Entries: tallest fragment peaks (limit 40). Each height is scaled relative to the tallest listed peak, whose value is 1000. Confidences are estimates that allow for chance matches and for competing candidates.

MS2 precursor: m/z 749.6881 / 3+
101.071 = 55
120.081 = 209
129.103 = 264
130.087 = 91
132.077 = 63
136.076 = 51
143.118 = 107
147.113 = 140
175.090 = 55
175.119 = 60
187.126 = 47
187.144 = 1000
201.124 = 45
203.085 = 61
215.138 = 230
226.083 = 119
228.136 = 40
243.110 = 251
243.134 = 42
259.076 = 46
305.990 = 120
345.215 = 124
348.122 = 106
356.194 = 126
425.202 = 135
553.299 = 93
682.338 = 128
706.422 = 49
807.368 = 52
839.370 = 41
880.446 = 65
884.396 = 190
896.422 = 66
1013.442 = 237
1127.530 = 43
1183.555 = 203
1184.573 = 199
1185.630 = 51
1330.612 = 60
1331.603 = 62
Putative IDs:
#1 TLNQLAEM[+15.9949]FGIESDEKYDK (confidence 0.99)
Mods: oxidation on M8
Chemical formula: C97H151N23O36S
Matched intensity: 72%
Backbone bonds with an ion: 10 of 18
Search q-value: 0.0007
Protein match: Carbon monoxide dehydrogenase (cooS, Q18CR1)
Taxon: Clostridioides difficile
Precursor neutral mass: 2246.042 Da
Fragment matches: 187.144 is a2, 129.103 is y1-18, 243.110 is internal-NQ, 1013.442 is y8, 215.138 is b2, 120.081 is imm(F), 1183.555 is y10, 884.396 is y7, 147.113 is y1, 425.202 is y3, 682.338 is y5, 356.194 is internal-LNQ, 348.122 is internal-AEM[+15.9949], 553.299 is y4, 130.087 is y1-17, 1330.612 is y11, 101.071 is imm(Q), 807.368 is y14-64^2+, 136.076 is imm(Y), 243.134 is internal-IE, 839.370 is y14^2+

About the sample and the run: The material is from Clostridioides difficile 630. Spore protein pellets in 8 M urea/100 mM NH4HCO3, sonicated, reduced (TCEP), alkylated (iodoacetamide), digested with Lys-C then trypsin, C18 desalted; nLC-1000 coupled to Q Exactive HF, DDA. Recorded for this sample: strain: 630; material: spores; extract: total spore proteins, urea 8 M. Protease: trypsin. The spectra come from Q Exactive HF, and fragmentation was by HCD.